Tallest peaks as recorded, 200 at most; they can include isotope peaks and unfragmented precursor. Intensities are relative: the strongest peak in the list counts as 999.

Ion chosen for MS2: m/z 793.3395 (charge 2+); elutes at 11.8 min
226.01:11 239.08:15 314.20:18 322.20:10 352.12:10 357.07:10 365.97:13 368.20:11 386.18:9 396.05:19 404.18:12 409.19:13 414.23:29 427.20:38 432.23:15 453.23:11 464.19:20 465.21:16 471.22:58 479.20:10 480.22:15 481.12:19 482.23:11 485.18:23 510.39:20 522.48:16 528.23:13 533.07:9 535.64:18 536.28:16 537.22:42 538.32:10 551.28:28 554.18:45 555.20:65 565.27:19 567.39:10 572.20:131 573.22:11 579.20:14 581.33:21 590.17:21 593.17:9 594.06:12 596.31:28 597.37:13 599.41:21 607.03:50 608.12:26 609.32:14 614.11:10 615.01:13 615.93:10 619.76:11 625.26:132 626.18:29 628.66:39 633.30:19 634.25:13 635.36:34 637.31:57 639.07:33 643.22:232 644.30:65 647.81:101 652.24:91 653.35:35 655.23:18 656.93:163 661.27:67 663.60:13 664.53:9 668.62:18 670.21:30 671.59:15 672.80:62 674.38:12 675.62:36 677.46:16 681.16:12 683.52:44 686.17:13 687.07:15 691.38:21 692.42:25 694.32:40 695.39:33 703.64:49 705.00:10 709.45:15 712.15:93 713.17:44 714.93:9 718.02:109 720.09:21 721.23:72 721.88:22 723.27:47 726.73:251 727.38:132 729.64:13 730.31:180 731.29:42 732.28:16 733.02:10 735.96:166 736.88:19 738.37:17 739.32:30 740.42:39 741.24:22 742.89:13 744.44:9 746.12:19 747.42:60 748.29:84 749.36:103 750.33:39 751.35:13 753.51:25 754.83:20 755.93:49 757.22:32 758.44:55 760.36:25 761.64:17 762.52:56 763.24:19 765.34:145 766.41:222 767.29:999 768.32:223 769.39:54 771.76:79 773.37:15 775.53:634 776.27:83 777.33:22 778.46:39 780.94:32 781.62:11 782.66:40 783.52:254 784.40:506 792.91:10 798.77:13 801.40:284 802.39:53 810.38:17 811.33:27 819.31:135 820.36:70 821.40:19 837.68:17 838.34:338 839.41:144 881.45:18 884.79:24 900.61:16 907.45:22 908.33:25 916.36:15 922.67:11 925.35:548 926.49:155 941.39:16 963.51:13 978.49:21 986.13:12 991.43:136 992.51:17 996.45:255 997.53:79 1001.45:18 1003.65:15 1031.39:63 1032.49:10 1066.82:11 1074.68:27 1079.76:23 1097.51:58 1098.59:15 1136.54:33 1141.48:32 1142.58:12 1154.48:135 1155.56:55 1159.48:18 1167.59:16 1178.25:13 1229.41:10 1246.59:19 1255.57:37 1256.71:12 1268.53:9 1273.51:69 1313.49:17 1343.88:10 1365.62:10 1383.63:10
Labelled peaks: 767.29 is y7, 925.35 is y9, 784.40 is precursor-H2O++, 838.34 is y8, 801.40 is b10-H2O, 996.45 is y10, 643.22 is b8-H2O, 768.32 is y7 M+1, 730.31 is b9-H2O, 735.96 is b16++, 656.93 is y14++, 926.49 is y9 M+1, 839.41 is y8 M+1, 819.31 is b10, 1154.48 is y12, 572.20 is b7-H2O, 749.36 is y7-H2O, 647.81 is y14-H2O++, 652.24 is y6-H2O, 748.29 is b9, 997.53 is y10 M+1, 661.27 is b8, 555.20 is y5, 644.30 is b8-H2O M+1, 1031.39 is b12, 1097.51 is y11, 471.22 is b6-H2O, 1155.56 is y12 M+1, 802.39 is b10-H2O M+1, 731.29 is b9-H2O M+1, 537.22 is y5-H2O, 427.20 is y4, 1255.57 is y13, 653.35 is y6-H2O M+1, 1136.54 is y12-H2O, 1141.48 is b13-H2O, 670.21 is y6, 414.23 is b5-H2O, 908.33 is y9-NH3, 907.45 is y9-H2O, 978.49 is y10-H2O, 590.17 is b7, 1098.59 is y11 M+1, 1142.58 is b13-H2O M+1, 1256.71 is y13 M+1, 573.22 is b7-H2O M+1, 1032.49 is b12 M+1, 538.32 is y5-H2O M+1
Suggested sequence: GSEGTGTASAPDQSHSP, 99%
Modifications: none
Chemical formula: C62H96N20O29
Precursor mass error: -0.5 ppm
Explained intensity: 53%
Backbone bonds with an ion: 12 of 16
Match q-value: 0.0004
Protein match: Mitochondrial ribosomal protein S2 (Mrps2, A0ABK0L579)
Location: 379-395
Organism: Rattus norvegicus
Stretches of unproven order: G1-E3, S14-S16

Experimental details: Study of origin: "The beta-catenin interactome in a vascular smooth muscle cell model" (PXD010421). The material is from Rattus norvegicus. Experimental condition: strain: A10 (ATCC CRL-1476); material: aortic vascular smooth muscle cells; medium: high glucose DMEM with 10% fetal bovine serum; treatment: rabbit serum control pull-down; extract: immunoprecipitate eluate. Peptides were produced with trypsin as the protease. Recorded with CID fragmentation (instrument: LTQ Orbitrap Elite). Fragment tolerance: 0.5 m/z.